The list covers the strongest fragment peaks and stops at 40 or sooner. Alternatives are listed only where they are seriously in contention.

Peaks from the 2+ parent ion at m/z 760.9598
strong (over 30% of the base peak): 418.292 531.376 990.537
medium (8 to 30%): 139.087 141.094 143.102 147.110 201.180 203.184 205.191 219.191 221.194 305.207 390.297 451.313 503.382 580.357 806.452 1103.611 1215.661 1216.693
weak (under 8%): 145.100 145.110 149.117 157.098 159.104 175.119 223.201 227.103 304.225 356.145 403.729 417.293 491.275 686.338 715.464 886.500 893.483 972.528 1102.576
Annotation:
ion	m/z
y1 +K(itraq8)	451.313
y2 +E	580.357
y4 +PE	806.452
y4^2	403.729
y5 +S	893.483
y6 +P	990.537
y7 +L	1103.611
b1 +(itraq8)-L	418.292
b2 +L	531.376
b4 +PS	715.464
y6-H2O	972.528
a1	390.297
a2	503.382
int. PE	227.103
int. PEE	356.145
Best match: (itraq8)-LLPSPEEK(itraq8) [very strong, 99%]
Chemical formula: C55[13C]14H117N15[15N]2O20
Theoretical neutral mass: 1519.9071 Da
Precursor error: -1.4 ppm
Share of listed intensity explained: 55%
Bonds covered: 6 of 7
Measured neutral mass: 1519.905 Da
Stretches of unproven order: P5-E6

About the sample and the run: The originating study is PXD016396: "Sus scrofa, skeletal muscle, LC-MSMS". Organism(s): Sus scrofa domesticus. Sample details: run type: fraction series; strain: Duroc x Landrace x Large White crossbred; material: longissimus dorsi skeletal muscle; multiplexed diets: control (1.31% lysine), lysine deficiency (0.83% lysine), lysine rescue, pooled reference; fraction: 10. Proteolytic enzyme: trypsin. Precursors were fragmented using HCD; instrument: Orbitrap Fusion.